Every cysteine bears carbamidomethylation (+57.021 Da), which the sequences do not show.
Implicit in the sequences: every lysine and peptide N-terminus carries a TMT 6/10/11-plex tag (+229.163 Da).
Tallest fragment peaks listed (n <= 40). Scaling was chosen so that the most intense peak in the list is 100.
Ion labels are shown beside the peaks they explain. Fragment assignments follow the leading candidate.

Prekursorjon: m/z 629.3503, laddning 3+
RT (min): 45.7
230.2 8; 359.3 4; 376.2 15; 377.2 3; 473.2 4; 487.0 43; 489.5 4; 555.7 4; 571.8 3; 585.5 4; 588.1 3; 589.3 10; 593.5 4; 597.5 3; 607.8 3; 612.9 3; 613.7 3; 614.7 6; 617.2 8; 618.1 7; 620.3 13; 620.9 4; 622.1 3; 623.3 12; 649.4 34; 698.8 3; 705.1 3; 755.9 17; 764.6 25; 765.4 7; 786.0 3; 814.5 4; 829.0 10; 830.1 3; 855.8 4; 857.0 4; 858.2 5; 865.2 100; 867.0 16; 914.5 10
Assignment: unknown
Neutral mass: 1885.029 Da

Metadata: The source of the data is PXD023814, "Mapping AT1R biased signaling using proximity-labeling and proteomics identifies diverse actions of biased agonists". Origin (species): Homo sapiens. The sample: material: cells (streptavidin-enriched proximity-labeled proteins); genotype: doxycycline-inducible AT1R-APEX overexpression; extract: biotin-streptavidin enrichment; method: TMT multiplexed labeling, Orbitrap. Peptides were produced with trypsin as the protease. Which fragmentation method? CID. Expect fragment mass errors of up to 0.5 m/z.